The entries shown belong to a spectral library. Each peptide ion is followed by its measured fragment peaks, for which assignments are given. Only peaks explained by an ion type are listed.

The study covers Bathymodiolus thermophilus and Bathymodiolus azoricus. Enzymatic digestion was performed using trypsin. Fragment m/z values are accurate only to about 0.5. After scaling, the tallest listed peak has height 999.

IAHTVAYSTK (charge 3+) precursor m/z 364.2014
285.33 173 y5(2+)
335.33 364 y3
378.66 92 b7(2+)
385.39 105 y7(2+)
454.06 95 y8(2+)
489.49 999 y9(2+)
498.30 614 y4
499.34 209 y4 iso1
569.37 495 y5
570.33 117 y5 iso1
Confidence in the match: secure

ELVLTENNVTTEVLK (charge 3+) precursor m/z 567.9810
498.07 274 b9-H2O(2+)
506.64 409 b9(2+)
538.37 114 b5-H2O
556.16 640 b5
557.10 196 b5 iso1
589.49 87 y5
624.46 187 y11(2+)
690.50 999 y6
691.46 412 y6 iso1
789.60 84 y7
913.48 251 b8
914.50 67 b8 iso1
Confidence in the match: secure